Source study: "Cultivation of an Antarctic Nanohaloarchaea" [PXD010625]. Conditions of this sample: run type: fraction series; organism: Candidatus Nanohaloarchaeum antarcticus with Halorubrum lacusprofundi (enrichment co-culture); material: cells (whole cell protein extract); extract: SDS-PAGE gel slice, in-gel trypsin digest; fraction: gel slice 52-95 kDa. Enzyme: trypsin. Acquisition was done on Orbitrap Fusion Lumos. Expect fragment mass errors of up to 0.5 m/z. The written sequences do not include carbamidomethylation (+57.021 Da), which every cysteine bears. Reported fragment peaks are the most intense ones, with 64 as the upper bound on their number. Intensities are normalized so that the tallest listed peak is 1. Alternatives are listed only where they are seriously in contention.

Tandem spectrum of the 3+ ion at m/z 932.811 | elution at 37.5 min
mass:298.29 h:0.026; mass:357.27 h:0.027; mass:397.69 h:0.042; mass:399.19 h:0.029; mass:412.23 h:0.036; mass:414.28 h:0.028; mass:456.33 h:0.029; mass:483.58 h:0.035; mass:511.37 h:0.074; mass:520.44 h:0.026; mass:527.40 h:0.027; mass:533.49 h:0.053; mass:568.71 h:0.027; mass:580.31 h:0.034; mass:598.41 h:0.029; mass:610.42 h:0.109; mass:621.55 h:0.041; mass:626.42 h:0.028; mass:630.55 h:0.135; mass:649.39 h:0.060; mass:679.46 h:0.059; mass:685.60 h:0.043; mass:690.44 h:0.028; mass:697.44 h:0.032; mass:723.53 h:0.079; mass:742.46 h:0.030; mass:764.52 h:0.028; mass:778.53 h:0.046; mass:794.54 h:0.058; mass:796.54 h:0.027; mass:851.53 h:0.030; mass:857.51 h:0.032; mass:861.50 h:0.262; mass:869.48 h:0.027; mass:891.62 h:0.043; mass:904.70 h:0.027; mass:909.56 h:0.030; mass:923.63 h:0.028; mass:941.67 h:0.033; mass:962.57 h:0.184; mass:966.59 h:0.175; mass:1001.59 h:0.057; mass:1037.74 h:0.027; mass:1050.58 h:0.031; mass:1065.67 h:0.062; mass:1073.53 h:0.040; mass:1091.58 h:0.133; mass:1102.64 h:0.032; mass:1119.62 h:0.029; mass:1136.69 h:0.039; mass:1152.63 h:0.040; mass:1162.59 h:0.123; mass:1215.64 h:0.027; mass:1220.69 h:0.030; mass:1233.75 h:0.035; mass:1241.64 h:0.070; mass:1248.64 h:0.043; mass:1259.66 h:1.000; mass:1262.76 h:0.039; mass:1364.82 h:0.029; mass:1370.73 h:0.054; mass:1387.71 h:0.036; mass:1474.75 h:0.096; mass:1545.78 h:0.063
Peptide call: SVPVGSAVVLAGDVASQPAETPDELMTR
Certainty: 99%
Runners-up: none
Molecular formula: C119H198N32O43S; Calculated monoisotopic mass: 2795.4011 Da; Matched intensity: 63%; Backbone bonds with an ion: 17 of 27; Residues the ladder does not order: S1-S6, A11-G12, P22-D23, L25-R28
Assignments: 520.44 y4, 527.40 b6, 598.41 b7, 626.42 b14++, 630.55 y11++, 649.39 y5, 679.46 b8-H2O, 697.44 b8, 778.53 b9-H2O, 796.54 b9, 861.50 y7, 891.62 b10-H2O, 909.56 b10, 962.57 y8, 1037.74 b12, 1050.58 y20++, 1073.53 y9-H2O, 1091.58 y9, 1152.63 b13, 1162.59 y10, 1233.75 b14-H2O, 1241.64 y11-H2O, 1259.66 y11, 1370.73 y12-NH3, 1387.71 y12, 1474.75 y13, 1545.78 y14